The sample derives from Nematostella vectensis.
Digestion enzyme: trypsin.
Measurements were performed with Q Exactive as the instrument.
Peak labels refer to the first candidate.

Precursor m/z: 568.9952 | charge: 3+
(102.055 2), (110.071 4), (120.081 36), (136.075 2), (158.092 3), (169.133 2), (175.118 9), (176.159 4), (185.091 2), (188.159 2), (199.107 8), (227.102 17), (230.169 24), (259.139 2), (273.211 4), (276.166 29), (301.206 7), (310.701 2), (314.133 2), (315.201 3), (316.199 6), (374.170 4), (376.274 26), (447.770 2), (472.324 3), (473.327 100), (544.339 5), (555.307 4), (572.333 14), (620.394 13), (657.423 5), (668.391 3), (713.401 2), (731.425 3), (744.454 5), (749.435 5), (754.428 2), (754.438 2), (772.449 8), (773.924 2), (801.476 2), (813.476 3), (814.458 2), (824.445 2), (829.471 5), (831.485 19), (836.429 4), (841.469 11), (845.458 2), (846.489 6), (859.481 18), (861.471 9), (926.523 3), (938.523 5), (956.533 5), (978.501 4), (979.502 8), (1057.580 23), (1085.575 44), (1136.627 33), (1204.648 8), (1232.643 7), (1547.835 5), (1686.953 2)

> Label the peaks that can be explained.
y_1: 376.27
y_2: 473.33
y_3: 620.39
y_3^2: 310.70
y_4: 749.44
y_5: 846.49
b_3: 572.33
b_5: 772.45
b_6: 859.48
b_7: 956.53
b_8: 1085.58
b_9: 1232.64
y_4-18: 731.43
y_5-17: 829.47
b_3-17: 555.31
b_4-17: 668.39
b_5-18: 754.44
b_6-18: 841.47
b_7-18: 938.52
a_3: 544.34
a_5: 744.45
a_6: 831.49
a_8: 1057.58
a_9: 1204.65
internal SP: 185.09
internal PE-28: 199.11
internal PE: 227.10
internal SPE: 314.13
internal PEF: 374.17
imm(E): 102.06
imm(F): 120.08
intact tag: 230.17

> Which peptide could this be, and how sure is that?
{"(tmt)-RGEISSPEFPK(tmt)": "99%"}

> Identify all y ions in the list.
y1, y2, y3, y4 and y5.

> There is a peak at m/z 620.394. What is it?
The peak at m/z 620.394 belongs to y_3, i.e. the last 3 residues (FPK), charge 1+.